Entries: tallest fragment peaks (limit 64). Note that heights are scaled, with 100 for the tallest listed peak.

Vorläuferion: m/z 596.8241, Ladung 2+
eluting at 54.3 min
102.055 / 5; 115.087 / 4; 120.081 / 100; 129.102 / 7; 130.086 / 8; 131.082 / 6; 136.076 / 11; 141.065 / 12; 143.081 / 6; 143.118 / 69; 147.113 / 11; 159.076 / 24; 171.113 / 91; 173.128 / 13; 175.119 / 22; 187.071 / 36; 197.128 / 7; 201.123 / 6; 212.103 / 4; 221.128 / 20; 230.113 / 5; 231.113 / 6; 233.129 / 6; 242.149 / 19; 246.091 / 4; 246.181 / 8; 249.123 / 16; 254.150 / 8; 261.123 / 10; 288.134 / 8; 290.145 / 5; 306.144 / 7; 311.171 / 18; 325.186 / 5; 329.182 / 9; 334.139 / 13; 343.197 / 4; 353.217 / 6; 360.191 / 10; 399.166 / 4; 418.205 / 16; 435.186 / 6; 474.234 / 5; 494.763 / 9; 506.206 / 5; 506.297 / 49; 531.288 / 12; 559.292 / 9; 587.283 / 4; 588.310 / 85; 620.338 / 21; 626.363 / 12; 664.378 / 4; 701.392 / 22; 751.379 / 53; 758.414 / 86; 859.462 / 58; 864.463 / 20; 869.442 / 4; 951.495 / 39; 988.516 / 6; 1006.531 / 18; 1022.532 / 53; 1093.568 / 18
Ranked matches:
1) VAASIMNPYVK (almost certain, 99%)
Modified residues: none | Formula: C54H89N13O15S | Monoisotopic mass: 1191.6322 Da | Mass error: +1.2 ppm | Share of listed intensity explained: 57% | Backbone bonds with an ion: 9 of 10 | Residues whose order the peaks leave open: P8-Y9
Peak assignments:
102.055 / 5 "unknown"; 115.087 / 4 "AA-CO internal"; 120.081 / 100 "unknown"; 129.102 / 7 "y1-H2O+"; 130.086 / 8 "y1-NH3+"; 131.082 / 6 "AS-CO internal"; 136.076 / 11 "imm(Y)"; 141.065 / 12 "AS-H2O internal"; 143.081 / 6 "AA internal"; 143.118 / 69 "a2+"; 147.113 / 11 "y1+"; 159.076 / 24 "AS internal"; 171.113 / 91 "b2+"; 173.128 / 13 "SI-CO internal"; 175.119 / 22 "unknown"; 187.071 / 36 "unknown"; 197.128 / 7 "unknown"; 201.123 / 6 "SI internal"; 212.103 / 4 "NP internal"; 221.128 / 20 "unknown"; 230.113 / 5 "AAS internal"; 231.113 / 6 "unknown"; 233.129 / 6 "PY-CO internal"; 242.149 / 19 "b3+"; 246.091 / 4 "MN internal"; 246.181 / 8 "y2+"; 249.123 / 16 "unknown"; 254.150 / 8 "unknown"; 261.123 / 10 "PY internal"; 288.134 / 8 "unknown"; 290.145 / 5 "unknown"; 306.144 / 7 "unknown"; 311.171 / 18 "b4-H2O+"; 325.186 / 5 "unknown"; 329.182 / 9 "b4+"; 334.139 / 13 "unknown"; 343.197 / 4 "AASI internal"; 353.217 / 6 "unknown"; 360.191 / 10 "PYV internal"; 399.166 / 4 "unknown"; 418.205 / 16 "unknown"; 435.186 / 6 "unknown"; 474.234 / 5 "NPYV internal"; 494.763 / 9 "unknown"; 506.206 / 5 "MNPY internal"; 506.297 / 49 "y4+"; 531.288 / 12 "unknown"; 559.292 / 9 "unknown"; 587.283 / 4 "unknown"; 588.310 / 85 "parent-NH3++"; 620.338 / 21 "y5+"; 626.363 / 12 "unknown"; 664.378 / 4 "unknown"; 701.392 / 22 "unknown"; 751.379 / 53 "y6+"; 758.414 / 86 "unknown"; 859.462 / 58 "unknown"; 864.463 / 20 "y7+"; 869.442 / 4 "unknown"; 951.495 / 39 "y8+"; 988.516 / 6 "unknown"; 1006.531 / 18 "unknown"; 1022.532 / 53 "y9+"; 1093.568 / 18 "y10+"

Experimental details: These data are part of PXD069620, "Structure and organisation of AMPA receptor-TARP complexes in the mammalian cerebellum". The material is from Sus scrofa domesticus. Recorded for this sample: material: cerebellar synaptosome AMPA receptor complexes; treatment: GluA4 nanobody (Nb74) pull-down. The proteins underwent trypsin digestion. Instrument = Q Exactive Plus; fragmentation = HCD.